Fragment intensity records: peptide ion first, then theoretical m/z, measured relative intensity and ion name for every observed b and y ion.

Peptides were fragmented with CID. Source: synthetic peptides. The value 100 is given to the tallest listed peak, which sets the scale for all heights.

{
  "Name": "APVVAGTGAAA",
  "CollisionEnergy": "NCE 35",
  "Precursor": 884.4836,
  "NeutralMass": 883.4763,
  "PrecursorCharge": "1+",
  "mass": [367.234,438.271,447.220,495.293,518.257,596.340,617.325,653.362,724.399,795.436,813.446],
  "I": [4.0,10.0,3.0,5.0,9.0,8.0,12.0,12.0,58.0,100.0,2.0],
  "assignment": ["b4+","b5+","y6+","b6+","y7+","b7+","y8+","b8+","b9+","b10+","y10+"]
}

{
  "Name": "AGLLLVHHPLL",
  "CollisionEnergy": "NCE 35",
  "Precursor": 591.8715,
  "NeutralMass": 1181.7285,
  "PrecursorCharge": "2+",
  "mass": [242.150,245.186,342.239,352.726,355.234,358.216,414.758,421.256,468.318,469.782,471.300,479.298,526.324,527.842,556.353,567.386,616.357,704.445,715.425,828.509,841.504,938.557,941.593],
  "I": [9.0,3.0,16.0,4.0,14.0,2.0,2.0,3.0,15.0,19.0,18.0,15.0,100.0,12.0,14.0,13.0,21.0,13.0,30.0,33.0,49.0,5.0,7.0],
  "assignment": ["b3+","y2+","y3+","b7++","b4+","y6++","y7++","b8++","b5+","b9++","y8++","y4+","b10++","y9++","y10++","b6+","y5+","b7+","y6+","y7+","b8+","b9+","y8+"]
}

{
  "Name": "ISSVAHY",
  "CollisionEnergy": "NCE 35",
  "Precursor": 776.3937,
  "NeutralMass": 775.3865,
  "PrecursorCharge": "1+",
  "mass": [319.140,390.177,458.261,489.246,576.278,595.320,663.310],
  "I": [52.0,23.0,3.0,8.0,14.0,100.0,6.0],
  "assignment": ["y2+","y3+","b5+","y4+","y5+","b6+","y6+"]
}